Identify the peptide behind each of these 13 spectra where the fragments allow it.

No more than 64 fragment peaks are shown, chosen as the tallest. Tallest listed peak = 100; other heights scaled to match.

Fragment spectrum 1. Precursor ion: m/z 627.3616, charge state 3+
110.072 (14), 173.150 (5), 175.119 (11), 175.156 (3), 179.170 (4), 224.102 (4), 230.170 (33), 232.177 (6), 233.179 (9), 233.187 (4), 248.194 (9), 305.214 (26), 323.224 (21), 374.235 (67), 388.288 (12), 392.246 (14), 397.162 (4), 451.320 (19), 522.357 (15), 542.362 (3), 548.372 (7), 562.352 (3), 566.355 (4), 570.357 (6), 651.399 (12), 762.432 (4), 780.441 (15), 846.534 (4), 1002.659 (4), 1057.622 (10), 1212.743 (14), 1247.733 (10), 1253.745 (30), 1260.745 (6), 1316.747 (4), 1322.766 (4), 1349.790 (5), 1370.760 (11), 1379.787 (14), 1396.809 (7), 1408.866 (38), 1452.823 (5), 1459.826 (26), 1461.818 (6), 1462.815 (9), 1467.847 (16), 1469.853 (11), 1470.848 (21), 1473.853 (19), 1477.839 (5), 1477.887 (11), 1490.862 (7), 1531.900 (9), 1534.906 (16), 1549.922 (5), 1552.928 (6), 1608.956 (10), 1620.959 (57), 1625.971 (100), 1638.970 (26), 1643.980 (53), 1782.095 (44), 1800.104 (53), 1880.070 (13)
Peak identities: 451.320 = y1 +K(+304.21), 522.357 = y2 +A, 651.399 = y3 +E, 780.441 = y4 +E, 1212.743 = y5 +K(+304.21), 1408.866 = y7 +PV, 762.432 = y4-H2O, 570.357 = b3-H3PO4, 1002.659 = b4-H3PO4, 566.355 = b5-H3PO4 2+, 1260.745 = b6-H3PO4, 1880.070 = prec, 305.214 = intact tag
Peptide call: (+304.21)-S(+79.97)PVK(+304.21)EEAK(+304.21) [highly likely]
Formula: C62[13C]21H142N13[15N]6O26P
Precursor error: -0.4 ppm
Share of listed intensity explained: 17%
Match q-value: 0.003
Neutral mass: 1879.063 Da

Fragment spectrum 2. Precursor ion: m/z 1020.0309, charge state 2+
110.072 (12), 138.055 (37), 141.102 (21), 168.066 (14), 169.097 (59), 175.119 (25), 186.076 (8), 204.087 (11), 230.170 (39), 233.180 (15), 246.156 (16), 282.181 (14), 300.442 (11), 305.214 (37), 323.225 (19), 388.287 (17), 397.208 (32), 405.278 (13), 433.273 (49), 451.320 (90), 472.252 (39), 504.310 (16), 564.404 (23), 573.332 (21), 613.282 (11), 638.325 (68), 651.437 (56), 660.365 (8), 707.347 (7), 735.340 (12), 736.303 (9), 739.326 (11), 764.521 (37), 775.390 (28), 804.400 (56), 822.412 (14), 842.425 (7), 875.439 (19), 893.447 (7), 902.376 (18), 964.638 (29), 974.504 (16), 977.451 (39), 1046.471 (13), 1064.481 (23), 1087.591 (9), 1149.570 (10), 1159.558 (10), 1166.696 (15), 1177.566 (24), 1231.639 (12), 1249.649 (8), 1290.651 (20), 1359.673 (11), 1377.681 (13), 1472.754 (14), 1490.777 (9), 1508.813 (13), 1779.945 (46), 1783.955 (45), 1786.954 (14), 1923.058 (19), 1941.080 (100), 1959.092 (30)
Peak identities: 451.320 = y1 +K(+304.21), 564.404 = y2 +L, 651.437 = y3 +S, 764.521 = y4 +L, 964.638 = y6 +SI, 1166.696 = y8 +SD, 433.273 = b1 +(+304.21)-Q, 504.310 = b2 +A, 1508.813 = y12-H3PO4, 573.332 = b3-H3PO4, 660.365 = b4-H3PO4, 775.390 = b5-H3PO4, 977.451 = b7-H3PO4, 1064.481 = b8-H3PO4, 1177.566 = b9-H3PO4, 1290.651 = b10-H3PO4, 1377.681 = b11-H3PO4, 1490.777 = b12-H3PO4, 405.278 = a1, 305.214 = intact tag
Peptide call: (+304.21)-QAS(+79.97)SDSDSILSLK(+304.21) [more likely than not] / (+304.21)-QASS(+79.97)DSDSILSLK(+304.21) [less likely]
The site of the modification is ambiguous.
Neutral mass: 2038.047 Da

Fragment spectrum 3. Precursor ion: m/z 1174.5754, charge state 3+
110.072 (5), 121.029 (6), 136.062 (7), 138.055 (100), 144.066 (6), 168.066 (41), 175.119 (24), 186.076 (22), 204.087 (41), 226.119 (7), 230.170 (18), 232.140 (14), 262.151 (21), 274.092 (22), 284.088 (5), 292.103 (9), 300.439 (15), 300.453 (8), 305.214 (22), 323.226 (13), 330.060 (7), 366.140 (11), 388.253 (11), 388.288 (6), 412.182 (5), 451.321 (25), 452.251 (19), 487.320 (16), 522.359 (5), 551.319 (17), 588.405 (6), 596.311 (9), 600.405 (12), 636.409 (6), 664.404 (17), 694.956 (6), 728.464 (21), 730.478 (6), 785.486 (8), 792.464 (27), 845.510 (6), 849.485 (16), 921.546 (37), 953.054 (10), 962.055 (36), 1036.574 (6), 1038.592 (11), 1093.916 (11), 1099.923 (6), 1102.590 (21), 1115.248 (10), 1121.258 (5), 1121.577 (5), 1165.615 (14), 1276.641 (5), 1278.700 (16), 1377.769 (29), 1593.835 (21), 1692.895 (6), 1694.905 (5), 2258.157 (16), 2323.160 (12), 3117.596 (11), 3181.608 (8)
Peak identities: 175.119 = y1 +R, 232.140 = y2 +G, 921.546 = y5 +QK(+304.21)E, 1036.574 = y6 +D, 1165.615 = y7 +E, 1278.700 = y8 +L, 1377.769 = y9 +V, 1593.835 = y11 +TD, 452.251 = b1 +(+304.21)-M(+15.99), 551.319 = b2 +V, 664.404 = b3 +I, 792.464 = b4 +Q, 849.485 = b5 +G, 2258.157 = y18-CH4SO, 487.320 = b2-CH4SO, 600.405 = b3-CH4SO, 728.464 = b4-CH4SO, 785.486 = b5-CH4SO, 1102.590 = b8-H3PO4, 636.409 = a3, 412.182 = int(PQGE), 305.214 = intact tag
Peptide call: (+304.21)-M(+15.99)VIQGPSS(+79.97)PQGEAM(+15.99)VTDVLEDQK(+304.21)EGR [more likely than not] / (+304.21)-M(+15.99)VIQGPS(+79.97)SPQGEAM(+15.99)VTDVLEDQK(+304.21)EGR [less likely]
The site of the modification is ambiguous.
Neutral mass: 3520.704 Da

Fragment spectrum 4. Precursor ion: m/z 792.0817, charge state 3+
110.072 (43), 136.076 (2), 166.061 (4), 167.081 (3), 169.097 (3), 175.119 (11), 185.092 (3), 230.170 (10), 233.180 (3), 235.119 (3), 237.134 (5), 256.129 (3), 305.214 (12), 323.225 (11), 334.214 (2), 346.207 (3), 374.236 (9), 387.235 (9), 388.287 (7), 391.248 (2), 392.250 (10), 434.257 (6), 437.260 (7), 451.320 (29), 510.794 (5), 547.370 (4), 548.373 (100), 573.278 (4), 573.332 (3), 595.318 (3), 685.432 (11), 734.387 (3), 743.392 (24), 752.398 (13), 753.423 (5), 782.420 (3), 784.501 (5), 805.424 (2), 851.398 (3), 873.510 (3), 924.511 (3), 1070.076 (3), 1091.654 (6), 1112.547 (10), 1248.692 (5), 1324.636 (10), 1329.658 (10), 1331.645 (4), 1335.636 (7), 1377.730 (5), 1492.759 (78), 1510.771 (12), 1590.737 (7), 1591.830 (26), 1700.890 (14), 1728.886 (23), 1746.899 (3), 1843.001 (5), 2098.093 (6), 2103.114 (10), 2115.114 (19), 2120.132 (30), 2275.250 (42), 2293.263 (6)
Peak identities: 451.320 = y1 +K(+304.21), 548.373 = y2 +P, 685.432 = y3 +H, 784.501 = y4 +V, 434.257 = b1 +(+304.21)-E, 346.207 = b3 2+ +TR, 1590.737 = b10, 1843.001 = y13-H3PO4, 873.510 = b5-H3PO4, 437.260 = b5-H3PO4 2+, 510.794 = b6-H3PO4 2+, 1248.692 = b8-H3PO4, 1377.730 = b9-H3PO4, 1492.759 = b10-H3PO4, 1591.830 = b11-H3PO4, 1728.886 = b12-H3PO4, 235.119 = int(HP), 237.134 = int(VH), 110.072 = Imm-H, 305.214 = intact tag
Peptide call: (+304.21)-ETRIS(+79.97)FVEEDVHPK(+304.21) [highly likely] / (+304.21)-ET(+79.97)RISFVEEDVHPK(+304.21) [less likely]
The site of the modification is ambiguous.
Formula: C90[13C]14H167N22[15N]4O34P
Precursor error: +0.3 ppm
Share of listed intensity explained: 52%
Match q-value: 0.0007
Neutral mass: 2373.223 Da

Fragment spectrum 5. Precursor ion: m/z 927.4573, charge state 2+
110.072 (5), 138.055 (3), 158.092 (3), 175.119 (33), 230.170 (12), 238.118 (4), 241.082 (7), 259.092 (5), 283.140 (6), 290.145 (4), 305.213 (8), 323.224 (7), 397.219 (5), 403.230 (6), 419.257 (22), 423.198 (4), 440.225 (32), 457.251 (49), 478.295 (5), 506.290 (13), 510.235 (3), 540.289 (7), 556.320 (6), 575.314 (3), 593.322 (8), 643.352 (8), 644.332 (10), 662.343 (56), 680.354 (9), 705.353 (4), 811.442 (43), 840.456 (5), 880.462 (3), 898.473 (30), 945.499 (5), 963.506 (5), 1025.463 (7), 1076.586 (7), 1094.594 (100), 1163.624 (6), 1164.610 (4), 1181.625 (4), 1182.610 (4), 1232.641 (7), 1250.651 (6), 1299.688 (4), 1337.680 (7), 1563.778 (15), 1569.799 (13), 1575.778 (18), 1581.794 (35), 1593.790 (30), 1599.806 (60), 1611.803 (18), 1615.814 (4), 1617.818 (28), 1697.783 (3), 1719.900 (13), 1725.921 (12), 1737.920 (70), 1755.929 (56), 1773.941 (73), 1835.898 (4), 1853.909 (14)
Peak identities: 175.119 = y1 +R, 457.251 = y4 +PGQ, 556.320 = y5 +V, 643.352 = y6 +S, 811.442 = y8 +PA, 898.473 = y9 +S, 1094.594 = y11 +PV, 419.257 = b1 +(+304.21)-N, 506.290 = b2 +S, 593.322 = b3 +S, 158.092 = y1-NH3, 440.225 = y4-NH3, 397.219 = y8-H2O 2+, 880.462 = y9-H2O, 1076.586 = y11-H2O, 1163.624 = y12-H3PO4, 1250.651 = y13-H3PO4, 1337.680 = y14-H3PO4, 575.314 = b3-H2O, 662.343 = b4-H3PO4, 945.499 = b7-H3PO4, 1025.463 = b7-H2O, 1299.688 = b11-H3PO4, 478.295 = a2, 1853.909 = prec, 283.140 = int(PGQ), 305.213 = intact tag
Peptide call: (+304.21)-NSSS(+79.97)PVSPASVPGQR [highly likely] / (+304.21)-NSS(+79.97)SPVSPASVPGQR [less likely]
The site of the modification is ambiguous.
Formula: C68[13C]7H126N21[15N]2O29P
Precursor error: -0.2 ppm
Share of listed intensity explained: 46%
Neutral mass: 1852.900 Da

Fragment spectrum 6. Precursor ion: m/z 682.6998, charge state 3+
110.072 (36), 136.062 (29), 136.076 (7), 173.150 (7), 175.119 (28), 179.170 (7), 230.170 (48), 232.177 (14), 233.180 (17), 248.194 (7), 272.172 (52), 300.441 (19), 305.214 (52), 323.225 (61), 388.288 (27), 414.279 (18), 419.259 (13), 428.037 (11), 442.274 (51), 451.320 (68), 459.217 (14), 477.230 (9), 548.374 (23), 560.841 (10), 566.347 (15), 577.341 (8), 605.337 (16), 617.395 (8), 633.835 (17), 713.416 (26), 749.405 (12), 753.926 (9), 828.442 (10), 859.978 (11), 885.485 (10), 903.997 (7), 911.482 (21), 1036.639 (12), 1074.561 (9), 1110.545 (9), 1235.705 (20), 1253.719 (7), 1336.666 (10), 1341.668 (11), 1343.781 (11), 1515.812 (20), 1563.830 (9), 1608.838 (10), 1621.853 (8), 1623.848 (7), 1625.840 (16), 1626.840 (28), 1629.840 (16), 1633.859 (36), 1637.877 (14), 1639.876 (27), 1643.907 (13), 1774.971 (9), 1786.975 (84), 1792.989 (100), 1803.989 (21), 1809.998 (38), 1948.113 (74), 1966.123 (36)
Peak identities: 451.320 = y1 +K(+304.21), 566.347 = y2 +D, 713.416 = y3 +F, 828.442 = y4 +D, 442.274 = b1 +(+304.21)-H, 605.337 = b2 +Y, 911.482 = y5-H3PO4, 1343.781 = y6-H3PO4, 753.926 = y7-H3PO4 2+, 560.841 = b4-H3PO4 2+, 1235.705 = b5-H3PO4, 749.405 = b7-H3PO4 2+, 414.279 = a1, 577.341 = a2, 110.072 = Imm-H, 136.076 = Imm-Y, 305.214 = intact tag
Peptide call: (+304.21)-HYK(+304.21)T(+79.97)DFDK(+304.21) [almost certain]
Formula: C72[13C]21H144N15[15N]6O27P
Precursor error: -1.4 ppm
Share of listed intensity explained: 27%
Neutral mass: 2045.078 Da

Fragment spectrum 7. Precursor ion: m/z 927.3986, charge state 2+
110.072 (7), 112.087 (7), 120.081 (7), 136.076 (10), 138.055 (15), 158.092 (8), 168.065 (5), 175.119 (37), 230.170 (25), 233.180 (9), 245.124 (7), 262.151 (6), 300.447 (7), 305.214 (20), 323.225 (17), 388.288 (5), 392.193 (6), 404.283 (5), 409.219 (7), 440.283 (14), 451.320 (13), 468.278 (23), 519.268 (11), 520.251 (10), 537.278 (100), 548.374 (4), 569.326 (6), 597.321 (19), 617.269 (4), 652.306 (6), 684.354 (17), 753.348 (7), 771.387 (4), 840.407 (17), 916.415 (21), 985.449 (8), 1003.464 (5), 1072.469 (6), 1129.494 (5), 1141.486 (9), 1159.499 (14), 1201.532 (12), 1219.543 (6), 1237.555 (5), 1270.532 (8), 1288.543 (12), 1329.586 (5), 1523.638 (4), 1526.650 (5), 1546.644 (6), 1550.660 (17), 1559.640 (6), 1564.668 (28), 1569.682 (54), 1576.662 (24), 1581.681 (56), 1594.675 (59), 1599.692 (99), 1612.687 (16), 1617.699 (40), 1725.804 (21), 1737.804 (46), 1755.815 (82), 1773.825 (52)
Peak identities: 175.119 = y1 +R, 262.151 = y2 +S, 409.219 = y3 +F, 537.278 = y4 +Q, 652.306 = y5 +D, 753.348 = y6 +T, 916.415 = y7 +Y, 468.278 = b1 +(+304.21)-Y, 597.321 = b2 +E, 684.354 = b3 +S, 771.387 = b4 +S, 158.092 = y1-NH3, 245.124 = y2-NH3, 392.193 = y3-NH3, 519.268 = y4-H2O, 520.251 = y4-NH3, 1072.469 = y9-H3PO4, 1159.499 = y10-H3PO4, 1288.543 = y11-H3PO4, 840.407 = b5-H3PO4, 1003.464 = b6-H3PO4, 1219.543 = b8-H3PO4, 440.283 = a1, 569.326 = a2, 112.087 = Imm-R-NH3, 120.081 = Imm-F, 136.076 = Imm-Y, 305.214 = intact tag
Peptide call: (+304.21)-YESSS(+79.97)YTDQFSR [almost certain]
Formula: C71[13C]7H114N17[15N]2O31P
Precursor error: -0.8 ppm
Share of listed intensity explained: 34%
Neutral mass: 1852.783 Da

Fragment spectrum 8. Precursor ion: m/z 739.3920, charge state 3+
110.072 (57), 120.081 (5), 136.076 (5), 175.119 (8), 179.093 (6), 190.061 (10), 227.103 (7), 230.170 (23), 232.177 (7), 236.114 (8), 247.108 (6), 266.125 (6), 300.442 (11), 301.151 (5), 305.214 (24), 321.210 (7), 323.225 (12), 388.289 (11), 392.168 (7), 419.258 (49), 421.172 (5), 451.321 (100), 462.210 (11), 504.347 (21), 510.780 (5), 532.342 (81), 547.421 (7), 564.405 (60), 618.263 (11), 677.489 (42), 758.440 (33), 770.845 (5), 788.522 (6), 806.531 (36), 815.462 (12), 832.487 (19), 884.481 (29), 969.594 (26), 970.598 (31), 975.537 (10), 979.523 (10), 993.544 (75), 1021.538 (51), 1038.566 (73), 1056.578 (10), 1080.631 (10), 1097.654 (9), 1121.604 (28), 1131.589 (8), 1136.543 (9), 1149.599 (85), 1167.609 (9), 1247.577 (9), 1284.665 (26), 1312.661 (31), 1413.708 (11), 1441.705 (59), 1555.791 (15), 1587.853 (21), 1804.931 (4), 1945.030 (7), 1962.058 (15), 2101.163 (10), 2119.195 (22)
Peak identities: 451.321 = y1 +K(+304.21), 564.405 = y2 +L, 677.489 = y3 +L, 806.531 = y4 +E, 969.594 = y5 +Y, 1097.654 = y6 +Q, 419.258 = b1 +(+304.21)-N, 532.342 = b2 +I, 758.440 = b4 +PE, 815.462 = b5 +G, 1247.577 = b8 +S(+79.97)HQ, 788.522 = y4-H2O, 1080.631 = y6-NH3, 884.481 = b6-H3PO4, 1021.538 = b7-H3PO4, 1149.599 = b8-H3PO4, 1312.661 = b9-H3PO4, 1441.705 = b10-H3PO4, 504.347 = a2, 227.103 = int(PE), 266.125 = int(HQ), 421.172 = int(QYE), 110.072 = Imm-H, 136.076 = Imm-Y, 305.214 = intact tag, 970.598 = y5 isotope
Peptide call: (+304.21)-NIPEGS(+79.97)HQYELLK(+304.21) [almost certain]
Formula: C84[13C]14H157N20[15N]4O31P
Precursor error: +0.3 ppm
Share of listed intensity explained: 62%
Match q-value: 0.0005
Neutral mass: 2215.154 Da

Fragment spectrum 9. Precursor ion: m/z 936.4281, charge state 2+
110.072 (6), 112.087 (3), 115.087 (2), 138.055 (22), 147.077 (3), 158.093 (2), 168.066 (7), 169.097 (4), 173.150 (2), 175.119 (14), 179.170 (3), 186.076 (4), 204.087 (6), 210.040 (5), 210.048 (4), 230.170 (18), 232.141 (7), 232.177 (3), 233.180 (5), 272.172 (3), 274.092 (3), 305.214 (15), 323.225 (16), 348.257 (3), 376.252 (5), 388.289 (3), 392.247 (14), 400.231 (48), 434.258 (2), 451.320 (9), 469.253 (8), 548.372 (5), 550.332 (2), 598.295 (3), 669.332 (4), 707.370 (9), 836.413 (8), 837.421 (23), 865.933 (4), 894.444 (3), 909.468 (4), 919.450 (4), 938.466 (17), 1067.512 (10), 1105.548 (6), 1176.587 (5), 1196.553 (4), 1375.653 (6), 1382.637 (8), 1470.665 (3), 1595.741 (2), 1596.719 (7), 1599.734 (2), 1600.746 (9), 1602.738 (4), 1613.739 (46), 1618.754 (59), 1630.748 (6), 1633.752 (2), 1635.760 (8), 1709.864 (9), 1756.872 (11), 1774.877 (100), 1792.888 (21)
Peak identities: 175.119 = y1 +R, 232.141 = y2 +G, 400.231 = y4 +PA, 392.247 = b1 +(+304.21)-S, 707.370 = b3 +WE, 836.413 = b4 +E, 1105.548 = b7 +TPA, 1176.587 = b8 +A, 158.093 = y1-NH3, 469.253 = y5-H3PO4, 598.295 = y6-H3PO4, 669.332 = y7-H3PO4, 837.421 = y9-H3PO4, 938.466 = y10-H3PO4, 1067.512 = y11-H3PO4, 1196.553 = y12-H3PO4, 1382.637 = y13-H3PO4, 919.450 = b5-H2O, 550.332 = a2, 112.087 = Imm-R-NH3, 305.214 = intact tag
Peptide call: (+304.21)-SWEETPAAES(+79.97)PAGR [almost certain]
Formula: C71[13C]7H120N19[15N]2O30P
Precursor error: -0.4 ppm
Share of listed intensity explained: 33%
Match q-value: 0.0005
Neutral mass: 1870.842 Da

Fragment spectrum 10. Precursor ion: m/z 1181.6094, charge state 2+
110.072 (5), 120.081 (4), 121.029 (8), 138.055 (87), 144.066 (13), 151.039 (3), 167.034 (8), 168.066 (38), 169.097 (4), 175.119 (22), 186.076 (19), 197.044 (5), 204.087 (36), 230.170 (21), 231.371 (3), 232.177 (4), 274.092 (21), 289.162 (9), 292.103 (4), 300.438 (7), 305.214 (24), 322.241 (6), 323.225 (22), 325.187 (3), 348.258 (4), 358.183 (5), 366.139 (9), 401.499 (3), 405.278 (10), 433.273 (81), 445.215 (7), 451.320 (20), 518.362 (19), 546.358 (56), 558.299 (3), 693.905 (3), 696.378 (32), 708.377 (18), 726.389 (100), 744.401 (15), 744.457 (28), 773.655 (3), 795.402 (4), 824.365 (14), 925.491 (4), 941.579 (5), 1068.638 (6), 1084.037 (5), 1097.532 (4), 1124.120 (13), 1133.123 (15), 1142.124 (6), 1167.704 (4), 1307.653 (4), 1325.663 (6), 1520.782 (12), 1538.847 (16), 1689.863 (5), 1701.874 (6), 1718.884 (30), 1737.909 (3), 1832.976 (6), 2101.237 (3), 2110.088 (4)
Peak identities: 175.119 = y1 +R, 289.162 = y2 +N, 824.365 = y7, 433.273 = b1 +(+304.21)-Q, 546.358 = b2 +L, 744.457 = b4 +PT, 1068.638 = b8, 1167.704 = b9 +V, 1538.847 = b12 +QQD, 358.183 = y3-H3PO4, 445.215 = y4-H3PO4, 558.299 = y5-H3PO4, 726.389 = y7-H3PO4, 1097.532 = y10-H3PO4, 1520.782 = y15-H3PO4, 1718.884 = y17-H3PO4, 405.278 = a1, 518.362 = a2, 169.097 = int(PA), 325.187 = int(PVGA), 305.214 = intact tag
Peptide call: (+304.21)-QLPTPVGAVQQDPALSS(+79.97)NR [highly likely] / (+304.21)-QLPTPVGAVQQDPALS(+79.97)SNR [less likely]
The site of the modification is ambiguous.
Formula: C92[13C]7H166N27[15N]2O35P
Precursor error: +1.2 ppm
Share of listed intensity explained: 47%
Neutral mass: 2361.204 Da

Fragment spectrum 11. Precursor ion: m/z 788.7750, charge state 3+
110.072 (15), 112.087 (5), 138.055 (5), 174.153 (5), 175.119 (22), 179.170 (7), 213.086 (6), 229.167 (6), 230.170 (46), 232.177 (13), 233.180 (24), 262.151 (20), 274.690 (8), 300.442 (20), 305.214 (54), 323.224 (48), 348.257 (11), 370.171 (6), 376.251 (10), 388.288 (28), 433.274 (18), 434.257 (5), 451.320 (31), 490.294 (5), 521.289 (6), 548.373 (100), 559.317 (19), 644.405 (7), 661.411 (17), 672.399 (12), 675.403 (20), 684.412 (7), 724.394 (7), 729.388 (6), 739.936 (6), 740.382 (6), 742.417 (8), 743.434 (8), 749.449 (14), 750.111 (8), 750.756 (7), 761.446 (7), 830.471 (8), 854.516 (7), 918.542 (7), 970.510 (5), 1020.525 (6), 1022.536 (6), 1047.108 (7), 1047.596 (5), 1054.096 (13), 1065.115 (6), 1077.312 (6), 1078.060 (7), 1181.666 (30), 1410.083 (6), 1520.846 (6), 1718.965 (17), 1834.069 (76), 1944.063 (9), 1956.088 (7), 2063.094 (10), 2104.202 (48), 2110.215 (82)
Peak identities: 451.320 = y1 +K(+304.21), 548.373 = y2 +P, 274.690 = y2 2+, 749.449 = y4 +SN, 854.516 = y11 2+, 433.274 = b1 +(+304.21)-Q, 490.294 = b2 +G, 724.394 = b8 2+, 644.405 = y3-H2O, 1834.069 = y13-H3PO4, 559.317 = b3-H3PO4, 672.399 = b4-H3PO4, 743.434 = b5-H3PO4, 830.471 = b6-H3PO4, 675.403 = b8-H3PO4 2+, 1718.965 = b12-H3PO4, 370.171 = int(PASN), 305.214 = intact tag
Peptide call: (+304.21)-QGS(+79.97)LASSK(+304.21)PASNPK(+304.21) [highly likely]
Formula: C81[13C]21H174N21[15N]6O33P
Precursor error: +0.0 ppm
Share of listed intensity explained: 39%
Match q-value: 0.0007
Neutral mass: 2363.303 Da

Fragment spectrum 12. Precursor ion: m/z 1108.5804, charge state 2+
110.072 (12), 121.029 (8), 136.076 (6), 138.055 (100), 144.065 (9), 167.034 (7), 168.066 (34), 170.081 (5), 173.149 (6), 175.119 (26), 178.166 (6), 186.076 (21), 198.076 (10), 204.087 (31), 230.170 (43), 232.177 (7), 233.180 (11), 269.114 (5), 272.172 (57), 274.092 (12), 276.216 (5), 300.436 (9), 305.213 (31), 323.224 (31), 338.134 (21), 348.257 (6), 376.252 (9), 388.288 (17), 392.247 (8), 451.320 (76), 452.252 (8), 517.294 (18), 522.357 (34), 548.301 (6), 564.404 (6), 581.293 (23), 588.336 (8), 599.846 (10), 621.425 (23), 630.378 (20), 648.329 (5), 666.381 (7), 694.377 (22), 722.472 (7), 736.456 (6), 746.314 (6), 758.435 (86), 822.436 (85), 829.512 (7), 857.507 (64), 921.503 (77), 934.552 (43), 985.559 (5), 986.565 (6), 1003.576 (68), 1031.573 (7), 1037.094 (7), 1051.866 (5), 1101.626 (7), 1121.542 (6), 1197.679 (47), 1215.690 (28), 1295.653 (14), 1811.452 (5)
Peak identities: 451.320 = y1 +K(+304.21), 522.357 = y2 +A, 621.425 = y3 +V, 736.456 = y4 +D, 934.552 = y6 +PT, 1295.653 = y9 +PPS(+79.97), 648.329 = y9 2+, 452.252 = b1 +(+304.21)-M(+15.99), 581.293 = b2 +E, 694.377 = b3 +I, 822.436 = b4 +Q, 921.503 = b5 +V, 1003.576 = y7-H3PO4, 1197.679 = y9-H3PO4, 517.294 = b2-CH4SO, 630.378 = b3-CH4SO, 758.435 = b4-CH4SO, 857.507 = b5-CH4SO, 666.381 = a3, 305.213 = intact tag
Peptide call: (+304.21)-M(+15.99)EIQVPPS(+79.97)PTDVAK(+304.21) [almost certain]
Formula: C82[13C]14H161N18[15N]4O32PS
Precursor error: +0.3 ppm
Share of listed intensity explained: 54%
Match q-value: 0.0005
Neutral mass: 2215.146 Da

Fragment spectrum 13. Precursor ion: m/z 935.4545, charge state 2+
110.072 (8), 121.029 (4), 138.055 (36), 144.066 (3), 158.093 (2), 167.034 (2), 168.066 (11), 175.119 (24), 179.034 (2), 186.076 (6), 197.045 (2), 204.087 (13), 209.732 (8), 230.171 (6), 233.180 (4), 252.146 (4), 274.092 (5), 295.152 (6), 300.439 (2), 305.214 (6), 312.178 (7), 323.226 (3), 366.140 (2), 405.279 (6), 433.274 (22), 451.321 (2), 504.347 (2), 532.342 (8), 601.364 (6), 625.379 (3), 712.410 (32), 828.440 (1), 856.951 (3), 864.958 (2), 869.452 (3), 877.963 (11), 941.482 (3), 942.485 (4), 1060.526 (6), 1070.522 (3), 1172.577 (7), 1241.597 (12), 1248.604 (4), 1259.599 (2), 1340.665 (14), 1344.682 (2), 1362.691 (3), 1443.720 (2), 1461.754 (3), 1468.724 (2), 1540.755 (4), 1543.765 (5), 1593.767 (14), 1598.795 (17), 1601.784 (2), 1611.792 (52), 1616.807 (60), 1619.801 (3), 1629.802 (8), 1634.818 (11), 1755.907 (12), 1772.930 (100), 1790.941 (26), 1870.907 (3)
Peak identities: 175.119 = y1 +R, 312.178 = y2 +H, 625.379 = y5 +TLV, 712.410 = y6 +S, 941.482 = y8 +ND, 1070.522 = y9 +E, 433.274 = b1 +(+304.21)-Q, 532.342 = b2 +V, 158.093 = y1-NH3, 295.152 = y2-NH3, 601.364 = b3-H3PO4, 1060.526 = b7-H3PO4, 1248.604 = b9-H3PO4, 405.279 = a1, 504.347 = a2, 110.072 = Imm-H, 305.214 = intact tag
Peptide call: (+304.21)-QVS(+79.97)TENDSTLVHR [highly likely] / (+304.21)-QVST(+79.97)ENDSTLVHR [less likely]
The site of the modification is ambiguous.
Formula: C68[13C]7H126N21[15N]2O30P
Precursor error: -0.5 ppm
Share of listed intensity explained: 23%
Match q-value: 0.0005
Neutral mass: 1868.894 Da

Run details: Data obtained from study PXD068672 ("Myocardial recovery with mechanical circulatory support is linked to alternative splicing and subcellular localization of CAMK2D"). The sample material stems from Homo sapiens. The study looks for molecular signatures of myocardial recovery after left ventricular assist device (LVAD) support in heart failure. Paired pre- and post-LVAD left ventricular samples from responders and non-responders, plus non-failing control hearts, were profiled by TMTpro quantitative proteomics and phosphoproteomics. The digesting enzyme was trypsin. The instrument in this experiment was Q Exactive HF-X. Peaks come from MaxQuant's processed lists, in which most multiply charged fragments are given as 1+.